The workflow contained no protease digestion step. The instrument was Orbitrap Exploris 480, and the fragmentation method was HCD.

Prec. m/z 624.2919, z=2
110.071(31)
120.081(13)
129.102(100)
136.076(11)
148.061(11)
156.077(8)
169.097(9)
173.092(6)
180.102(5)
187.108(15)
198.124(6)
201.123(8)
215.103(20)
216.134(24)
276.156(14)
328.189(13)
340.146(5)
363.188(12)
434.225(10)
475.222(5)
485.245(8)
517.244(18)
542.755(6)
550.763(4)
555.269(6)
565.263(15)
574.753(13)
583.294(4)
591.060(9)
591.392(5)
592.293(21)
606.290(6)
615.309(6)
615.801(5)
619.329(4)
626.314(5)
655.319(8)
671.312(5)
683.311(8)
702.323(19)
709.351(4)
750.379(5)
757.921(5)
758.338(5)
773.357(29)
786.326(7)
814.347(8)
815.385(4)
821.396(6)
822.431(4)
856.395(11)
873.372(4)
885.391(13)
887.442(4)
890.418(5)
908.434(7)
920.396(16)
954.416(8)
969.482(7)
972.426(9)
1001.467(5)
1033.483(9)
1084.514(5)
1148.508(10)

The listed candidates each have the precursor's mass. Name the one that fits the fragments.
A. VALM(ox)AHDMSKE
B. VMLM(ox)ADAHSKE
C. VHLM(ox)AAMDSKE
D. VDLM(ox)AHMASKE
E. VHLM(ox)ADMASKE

The answer is D.

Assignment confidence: 0.99
Annotated peaks:
110.07	immonium H
773.36	y7
216.13	int SK
592.29	p-CH4SO^2
215.10	b2
702.32	y6
517.24	y9^2
920.40	y8
565.26	y5
187.11	a2
276.16	y2
574.75	y10^2
885.39	b8
328.19	b3
363.19	y3
148.06	y1
856.40	y8-CH4SO
434.23	y4
1148.51	y10
972.43	b9
1033.48	y9
683.31	b6
814.35	b7
485.25	y9-CH4SO^2
655.32	a6
954.42	b9-H2O
969.48	y9-CH4SO
908.43	b9-CH4SO
821.40	b8-CH4SO
198.12	int SK-H2O
542.76	y10-CH4SO^2
340.15	int AHM
1084.51	y10-CH4SO
475.22	b4
550.76	b10^2